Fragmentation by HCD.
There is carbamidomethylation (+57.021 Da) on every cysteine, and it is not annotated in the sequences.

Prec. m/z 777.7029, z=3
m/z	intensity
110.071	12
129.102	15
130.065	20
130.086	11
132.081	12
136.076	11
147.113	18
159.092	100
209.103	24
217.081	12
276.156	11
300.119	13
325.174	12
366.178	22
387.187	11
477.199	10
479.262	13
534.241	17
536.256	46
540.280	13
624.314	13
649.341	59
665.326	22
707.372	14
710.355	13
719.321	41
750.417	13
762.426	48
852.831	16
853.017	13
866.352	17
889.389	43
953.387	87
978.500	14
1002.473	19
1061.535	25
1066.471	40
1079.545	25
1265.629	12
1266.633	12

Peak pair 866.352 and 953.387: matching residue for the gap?
A difference of 87.035 is observed; it matches serine (S), residue mass 87.032.

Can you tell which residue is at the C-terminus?
That is lysine (K).

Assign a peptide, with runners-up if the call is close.
AHGGNVLITDTWISM[Oxidation]GQEEEK, almost certain, 99%

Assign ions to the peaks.
ion	m/z
imm(H)	110.071
y1-H2O	129.102
y1-NH3	130.086
y1	147.113
imm(W)	159.092
b2	209.103
int. TD	217.081
y2	276.156
b7++	325.174
y3-H2O	387.187
y8++	477.199
y4	534.241
b6	536.256
b11++	540.280
b12-H2O++	624.314
b7	649.341
y6	719.321
b8	762.426
y7	866.352
y8-CH4SO	889.389
y8	953.387
b10	978.500
y9-CH4SO	1002.473
b11-H2O	1061.535
y9	1066.471
b11	1079.545
b12	1265.629
b12 isotope	1266.633

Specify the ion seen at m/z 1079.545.
The signal at m/z 1079.545 is annotated b11: the first 11 residues (AHGGNVLITDT), charge 1+.